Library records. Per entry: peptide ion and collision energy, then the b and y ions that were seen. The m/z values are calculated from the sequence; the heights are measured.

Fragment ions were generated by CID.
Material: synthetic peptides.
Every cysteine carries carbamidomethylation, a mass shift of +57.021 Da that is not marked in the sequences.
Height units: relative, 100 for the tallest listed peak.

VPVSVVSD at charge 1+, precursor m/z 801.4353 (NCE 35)
• 296.197 (7) <b3>
• 320.145 (3) <y3>
• 383.229 (26) <b4>
• 419.214 (3) <y4>
• 482.297 (99) <b5>
• 506.246 (9) <y5>
• 581.366 (100) <b6>
• 605.314 (2) <y6>
• 668.398 (19) <b7>
• 702.367 (12) <y7>

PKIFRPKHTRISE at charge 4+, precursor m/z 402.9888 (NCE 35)
• 148.060 (15) <y1>
• 226.155 (30) <b2>
• 235.092 (5) <y2>
• 289.857 (25) <b7(3+)>
• 303.166 (2) <y5(2+)>
• 321.708 (20) <b5(2+)>
• 335.543 (12) <b8(3+)>
• 339.239 (10) <b3>
• 348.177 (5) <y3>
• 369.226 (10) <b9(3+)>
• 371.696 (62) <y6(2+)>
• 375.216 (5) <y9(3+)>
• 421.260 (18) <b10(3+)>
• 424.239 (5) <y10(3+)>
• 434.282 (88) <b7(2+)>
• 458.954 (10) <b11(3+)>
• 461.933 (88) <y11(3+)>
• 484.270 (8) <y8(2+)>
• 486.307 (10) <b4>
• 487.965 (43) <b12(3+)>
• 502.811 (5) <b8(2+)>
• 504.632 (100) <y12(3+)>
• 553.335 (8) <b9(2+)>
• 562.320 (5) <y9(2+)>
• 605.325 (35) <y5>
• 635.854 (22) <y10(2+)>
• 642.409 (32) <b5>
• 692.396 (20) <y11(2+)>
• 742.384 (5) <y6>

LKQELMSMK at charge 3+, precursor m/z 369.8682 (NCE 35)
• 147.113 (16) <y1>
• 183.096 (2) <y3(2+)>
• 185.626 (1) <b3(2+)>
• 242.186 (8) <b2>
• 248.617 (18) <y4(2+)>
• 250.147 (8) <b4(2+)>
• 278.153 (4) <y2>
• 305.159 (8) <y5(2+)>
• 306.689 (63) <b5(2+)>
• 365.185 (46) <y3>
• 415.726 (2) <b7(2+)>
• 433.709 (11) <y7(2+)>
• 481.246 (6) <b8(2+)>
• 496.226 (100) <y4>
• 497.757 (60) <y8(2+)>
• 499.287 (20) <b4>
• 609.310 (5) <y5>
• 612.372 (15) <b5>
• 743.412 (1) <b6>
• 830.444 (1) <b7>

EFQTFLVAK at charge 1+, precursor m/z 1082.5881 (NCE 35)
• 317.218 (5) <y3>
• 405.177 (7) <b3>
• 430.302 (25) <y4>
• 506.225 (6) <b4>
• 577.371 (23) <y5>
• 653.293 (28) <b5>
• 678.419 (25) <y6>
• 766.377 (81) <b6>
• 806.477 (19) <y7>
• 865.445 (100) <b7>
• 936.483 (45) <b8>
• 953.545 (24) <y8>

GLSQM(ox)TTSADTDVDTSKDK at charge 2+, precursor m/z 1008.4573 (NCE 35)
• 390.235 (14) <y3>
• 477.267 (14) <y4>
• 578.314 (95) <y5>
• 634.286 (10) <b6>
• 691.818 (10) <y13(2+)>
• 693.341 (52) <y6>
• 735.334 (10) <b7>
• 792.410 (100) <y7>
• 815.859 (19) <y15(2+)>
• 822.366 (10) <b8>
• 877.891 (5) <b17(2+)>
• 879.889 (14) <y16(2+)>
• 893.403 (33) <b9>
• 907.437 (33) <y8>
• 923.405 (81) <y17(2+)>
• 935.405 (24) <b18(2+)>
• 1123.511 (52) <y10>
• 1194.548 (62) <y11>
• 1224.505 (24) <b12>
• 1281.580 (67) <y12>
• 1382.628 (48) <y13>
• 1438.600 (33) <b14>
• 1483.676 (38) <y14>
• 1630.711 (10) <y15>
• 1754.775 (5) <b17>

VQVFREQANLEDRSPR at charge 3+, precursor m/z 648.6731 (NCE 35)
• 228.134 (20) <b2>
• 258.156 (100) <y4(2+)>
• 272.172 (11) <y2>
• 315.670 (45) <y5(2+)>
• 327.203 (8) <b3>
• 359.204 (18) <y3>
• 380.211 (5) <b6(2+)>
• 436.733 (8) <y7(2+)>
• 474.271 (3) <b4>
• 479.759 (3) <b8(2+)>
• 493.754 (5) <y8(2+)>
• 515.305 (12) <y4>
• 529.273 (8) <y9(2+)>
• 536.780 (3) <b9(2+)>
• 593.322 (41) <b10(2+)>
• 630.332 (23) <y5>
• 657.844 (8) <b11(2+)>
• 715.357 (3) <b12(2+)>
• 735.874 (3) <y12(2+)>
• 759.374 (18) <y6>
• 793.408 (24) <b13(2+)>
• 809.408 (5) <y13(2+)>
• 836.924 (9) <b14(2+)>
• 858.942 (14) <y14(2+)>
• 872.458 (3) <y7>
• 885.450 (21) <b15(2+)>
• 887.473 (8) <b7>
• 958.510 (8) <b8>
• 1072.553 (8) <b9>
• 1185.597 (3) <y10>
• 1314.640 (17) <y11>
• 1429.707 (47) <b12>

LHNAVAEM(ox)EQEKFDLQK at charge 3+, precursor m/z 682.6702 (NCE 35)
• 251.150 (14) <b2>
• 252.145 (2) <y4(2+)>
• 365.193 (4) <b3>
• 388.255 (4) <y3>
• 436.230 (3) <b4>
• 503.282 (1) <y4>
• 518.277 (3) <y8(2+)>
• 535.299 (4) <b5>
• 570.261 (1) <b10(2+)>
• 582.798 (1) <y9(2+)>
• 606.336 (2) <b6>
• 634.782 (2) <b11(2+)>
• 650.351 (11) <y5>
• 656.316 (6) <y10(2+)>
• 720.837 (2) <y11(2+)>
• 735.378 (2) <b7>
• 756.356 (14) <y12(2+)>
• 772.364 (1) <b13(2+)>
• 778.446 (2) <y6>
• 805.890 (14) <y13(2+)>
• 829.878 (11) <b14(2+)>
• 841.409 (19) <y14(2+)>
• 886.420 (3) <b15(2+)>
• 898.430 (100) <y15(2+)>
• 950.449 (5) <b16(2+)>
• 966.960 (2) <y16(2+)>

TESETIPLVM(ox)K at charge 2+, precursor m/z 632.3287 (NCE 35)
• 231.098 (12) <b2>
• 294.148 (5) <y2>
• 318.130 (4) <b3>
• 393.217 (4) <y3>
• 447.172 (5) <b4>
• 506.301 (2) <y4>
• 517.284 (6) <y9(2+)>
• 548.220 (5) <b5>
• 581.805 (1) <y10(2+)>
• 603.353 (100) <y5>
• 661.304 (19) <b6>
• 716.438 (12) <y6>
• 817.485 (17) <y7>
• 871.441 (1) <b8>
• 946.528 (5) <y8>
• 970.509 (2) <b9>
• 1033.560 (37) <y9>
• 1117.545 (1) <b10>

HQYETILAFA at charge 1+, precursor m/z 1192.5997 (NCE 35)
• 558.231 (3) <b4>
• 659.278 (3) <b5>
• 772.362 (19) <b6>
• 885.446 (32) <b7>
• 927.482 (2) <y8>
• 956.484 (73) <b8>
• 1103.552 (100) <b9>

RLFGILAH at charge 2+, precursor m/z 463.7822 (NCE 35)
• 156.077 (43) <y1>
• 227.114 (15) <y2>
• 294.187 (9) <b5(2+)>
• 340.198 (8) <y3>
• 350.729 (2) <b6(2+)>
• 417.261 (2) <b3>
• 474.282 (1) <b4>
• 587.366 (17) <b5>
• 657.372 (2) <y6>
• 700.450 (28) <b6>
• 770.456 (3) <y7>
• 771.488 (100) <b7>